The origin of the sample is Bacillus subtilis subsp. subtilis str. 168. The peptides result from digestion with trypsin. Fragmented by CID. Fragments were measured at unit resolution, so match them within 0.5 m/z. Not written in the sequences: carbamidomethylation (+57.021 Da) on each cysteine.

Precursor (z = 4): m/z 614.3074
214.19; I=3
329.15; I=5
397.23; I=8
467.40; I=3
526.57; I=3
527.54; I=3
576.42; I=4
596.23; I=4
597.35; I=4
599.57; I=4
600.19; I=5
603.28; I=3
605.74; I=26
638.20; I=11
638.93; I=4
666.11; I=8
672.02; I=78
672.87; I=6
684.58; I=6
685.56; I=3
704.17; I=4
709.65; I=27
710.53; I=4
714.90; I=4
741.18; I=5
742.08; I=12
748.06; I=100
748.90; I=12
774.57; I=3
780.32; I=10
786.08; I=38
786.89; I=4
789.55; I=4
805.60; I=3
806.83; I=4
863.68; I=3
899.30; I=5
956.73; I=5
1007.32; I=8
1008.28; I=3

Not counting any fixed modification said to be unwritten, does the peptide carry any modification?
The answer is no.

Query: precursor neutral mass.
2453.200 Da; that is (m/z − 1.00728) times 4.

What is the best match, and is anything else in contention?
VNDLTDANMLAHLLQYDSVHGK - confident

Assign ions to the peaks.
467.40 -> y(8)++, 684.58 -> y(12)++, 741.18 -> y(13)++ +L, 863.68 -> y(15)++ +NM, 956.73 -> y(17)++ +DA, 638.20 -> y(17)+++, 1007.32 -> y(18)++ +T, 672.02 -> y(18)+++, 709.65 -> y(19)+++ +L, 748.06 -> y(20)+++ +D, 786.08 -> y(21)+++ +N, 214.19 -> b(2) +VN, 329.15 -> b(3) +D, 742.08 -> y(20)-H2O+++ or y(20)-NH3+++

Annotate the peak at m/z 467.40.
mz=467.40; ion=y(8)++; description=the last 8 residues (QYDSVHGK), charge 2+

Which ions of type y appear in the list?
y8, y12, y13, y15, y17, y18, y19, y20 and y21.

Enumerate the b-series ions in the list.
b2 and b3.

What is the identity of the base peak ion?
m/z 748.06 is identified as y(20)+++, representing the last 20 residues (DLTDANMLAHLLQYDSVHGK), charge 3+.